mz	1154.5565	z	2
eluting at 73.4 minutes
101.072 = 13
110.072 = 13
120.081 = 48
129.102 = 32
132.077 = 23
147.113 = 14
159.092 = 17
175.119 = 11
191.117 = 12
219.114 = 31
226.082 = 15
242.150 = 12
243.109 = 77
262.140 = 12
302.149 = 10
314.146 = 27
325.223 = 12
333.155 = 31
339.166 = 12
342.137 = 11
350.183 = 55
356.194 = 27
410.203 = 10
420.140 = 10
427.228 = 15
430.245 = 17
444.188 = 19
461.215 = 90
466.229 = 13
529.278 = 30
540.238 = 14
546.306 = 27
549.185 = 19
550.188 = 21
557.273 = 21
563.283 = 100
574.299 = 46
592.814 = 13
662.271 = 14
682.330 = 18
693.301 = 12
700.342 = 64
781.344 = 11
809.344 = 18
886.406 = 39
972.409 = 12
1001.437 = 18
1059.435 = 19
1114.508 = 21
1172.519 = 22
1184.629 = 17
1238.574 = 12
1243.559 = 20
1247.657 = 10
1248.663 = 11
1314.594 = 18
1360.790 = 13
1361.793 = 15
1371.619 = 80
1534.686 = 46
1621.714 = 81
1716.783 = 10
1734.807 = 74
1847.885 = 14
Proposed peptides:
  FANQILSYGAELDADHPGFKD | 90%
Monoisotopic mass: 2307.0808 Da; Mass error: +7.7 ppm; From protein: Phenylalanine-4-hydroxylase (PAH, P00439); Organism: Homo sapiens; Observed mass: 2307.098 Da; Residues the ladder does not order: F1-A2, A14-D15, G18-F19, K20-D21
Marked peaks: {"y5": 563.283, "b4": 461.215, "y15": 1621.714, "y13": 1371.619, "internal NQ": 243.109, "y16": 1734.807, "y6": 700.342, "immonium F": 120.081, "b5": 574.299, "y14": 1534.686, "y8": 886.406, "b2": 219.114, "b3": 333.155, "a5": 546.306, "internal ANQ": 314.146, "internal NQI": 356.194, "b5-NH3": 557.273, "y10": 1114.508, "y11": 1243.559, "b4-NH3": 444.188, "y12": 1314.594, "y9": 1001.437, "y6-H2O": 682.330, "internal PGFK": 430.245, "internal ANQI": 427.228, "y17": 1847.885, "immonium H": 110.072, "immonium Q": 101.072, "y4": 466.229, "y2": 262.140, "internal QI": 242.150, "a2": 191.117, "internal PGF": 302.149, "y16-H2O": 1716.783}

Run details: The sample comes from Homo sapiens. Conditions of this sample: material: liver tissue; method: LC-MS/MS, Q Exactive HF. Tandem mass spectra were obtained by HCD.